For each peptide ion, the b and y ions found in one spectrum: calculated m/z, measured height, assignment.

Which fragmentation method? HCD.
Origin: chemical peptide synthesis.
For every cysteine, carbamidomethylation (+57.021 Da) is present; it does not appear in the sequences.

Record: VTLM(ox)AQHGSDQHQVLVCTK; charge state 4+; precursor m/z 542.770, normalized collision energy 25
<peaks>
mz 147.113, int 20, ion y1
mz 201.123, int 150, ion b2
mz 408.191, int 10, ion y3
mz 507.260, int 20, ion y4
mz 528.743, int 20, ion b10++
mz 556.798, int 70, ion y9++
mz 569.946, int 60, ion y15+++
mz 618.958, int 240, ion y16+++
mz 620.344, int 40, ion y5
mz 656.652, int 1000, ion y17+++
mz 686.338, int 60, ion y12++
mz 690.335, int 940, ion y18+++
mz 719.412, int 80, ion y6
mz 754.867, int 60, ion y13++
mz 847.471, int 20, ion y7
mz 854.419, int 40, ion b8
</peaks>

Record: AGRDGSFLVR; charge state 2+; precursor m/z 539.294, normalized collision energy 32
<peaks>
mz 129.066, int 90, ion b2
mz 175.119, int 1000, ion y1
mz 274.187, int 80, ion y2
mz 285.167, int 160, ion b3
mz 346.162, int 20, ion b7++
mz 387.271, int 80, ion y3
mz 400.194, int 200, ion b4
mz 402.704, int 80, ion b8++
mz 475.264, int 70, ion y8++
mz 503.775, int 60, ion y9++
mz 534.340, int 100, ion y4
mz 544.247, int 50, ion b6
mz 621.372, int 80, ion y5
mz 678.393, int 430, ion y6
mz 691.316, int 320, ion b7
mz 793.420, int 520, ion y7
mz 804.400, int 610, ion b8
mz 903.468, int 450, ion b9
</peaks>

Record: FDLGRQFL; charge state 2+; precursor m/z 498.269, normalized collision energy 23
<peaks>
mz 132.102, int 170, ion y1
mz 263.103, int 700, ion b2
mz 279.170, int 180, ion y2
mz 359.188, int 80, ion b6++
mz 367.221, int 390, ion y6++
mz 376.187, int 160, ion b3
mz 424.735, int 40, ion y7++
mz 432.722, int 330, ion b7++
mz 563.330, int 70, ion y4
mz 589.309, int 60, ion b5
mz 620.352, int 780, ion y5
mz 717.368, int 260, ion b6
mz 733.436, int 1000, ion y6
mz 848.462, int 480, ion y7
mz 864.436, int 280, ion b7
</peaks>

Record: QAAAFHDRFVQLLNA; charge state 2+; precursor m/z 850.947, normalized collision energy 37
<peaks>
mz 200.103, int 1000, ion b2
mz 204.098, int 532, ion y2
mz 271.140, int 745, ion b3
mz 342.177, int 234, ion b4
mz 489.246, int 149, ion b5
mz 522.754, int 255, ion b9++
mz 572.288, int 766, ion b10++
mz 636.318, int 596, ion b11++
mz 897.433, int 192, ion b8
mz 960.562, int 426, ion y8
mz 1075.589, int 213, ion y9
mz 1143.569, int 404, ion b10
mz 1212.648, int 404, ion y10
mz 1271.628, int 575, ion b11
mz 1359.717, int 277, ion y11
</peaks>

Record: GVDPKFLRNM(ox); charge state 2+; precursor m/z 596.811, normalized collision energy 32
<peaks>
mz 157.097, int 100, ion b2
mz 166.053, int 290, ion y1
mz 272.124, int 80, ion b3
mz 412.726, int 100, ion y6++
mz 436.197, int 60, ion y3
mz 461.252, int 1000, ion y7++
mz 518.766, int 50, ion y8++
mz 549.281, int 120, ion y4
mz 644.340, int 20, ion b6
mz 696.350, int 520, ion y5
mz 824.445, int 120, ion y6
mz 921.497, int 210, ion y7
mz 1036.524, int 70, ion y8
</peaks>